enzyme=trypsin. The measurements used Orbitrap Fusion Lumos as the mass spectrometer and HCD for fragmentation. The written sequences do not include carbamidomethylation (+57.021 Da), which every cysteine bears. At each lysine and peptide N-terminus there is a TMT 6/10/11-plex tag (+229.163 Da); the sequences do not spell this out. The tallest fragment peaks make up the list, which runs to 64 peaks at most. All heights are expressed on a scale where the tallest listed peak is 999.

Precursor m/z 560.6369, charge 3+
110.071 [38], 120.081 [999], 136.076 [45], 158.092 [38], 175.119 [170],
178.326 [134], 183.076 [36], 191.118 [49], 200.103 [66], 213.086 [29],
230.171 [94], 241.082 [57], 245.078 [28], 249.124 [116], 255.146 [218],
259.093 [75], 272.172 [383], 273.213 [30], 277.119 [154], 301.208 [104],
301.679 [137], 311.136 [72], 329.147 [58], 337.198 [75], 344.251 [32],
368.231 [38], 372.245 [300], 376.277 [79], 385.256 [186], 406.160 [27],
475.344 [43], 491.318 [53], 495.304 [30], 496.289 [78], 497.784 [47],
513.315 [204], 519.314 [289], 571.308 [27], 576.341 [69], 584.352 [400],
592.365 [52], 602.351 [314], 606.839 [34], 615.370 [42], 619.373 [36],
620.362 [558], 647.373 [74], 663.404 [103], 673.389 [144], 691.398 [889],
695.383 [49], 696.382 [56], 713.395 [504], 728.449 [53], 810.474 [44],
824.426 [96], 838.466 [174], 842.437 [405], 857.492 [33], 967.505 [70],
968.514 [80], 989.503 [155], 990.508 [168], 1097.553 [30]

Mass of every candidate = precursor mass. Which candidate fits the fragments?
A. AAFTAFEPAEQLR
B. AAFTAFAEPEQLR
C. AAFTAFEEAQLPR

Choice C (AAFTAFEEAQLPR).

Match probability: 99%
Peak assignments: immonium F (120.081); y1-NH3 (158.092); y1 (175.119); internal AQ (200.103); intact tag (230.171); internal EE-H2O (241.082); internal FT (249.124); y2-NH3 (255.146); internal EE (259.093); y2 (272.172); a1 (273.213); internal FE (277.119); b1 (301.208); internal EAQ-H2O (311.136); internal EAQ (329.147); a2 (344.251); y3-NH3 (368.231); b2 (372.245); y3 (385.256); internal FEE (406.160); a3 (491.318); y4-H2O (495.304); y4-NH3 (496.289); y4 (513.315); b3 (519.314); y5 (584.352); a4 (592.365); b4-H2O (602.351); b4 (620.362); a5 (663.404); b5-H2O (673.389); b5 (691.398); y6-H2O (695.383); y6 (713.395); a6 (810.474); y7-H2O (824.426); b6 (838.466); y7 (842.437); b7 (967.505); b7 13C (968.514); y8 (989.503); y8 13C (990.508)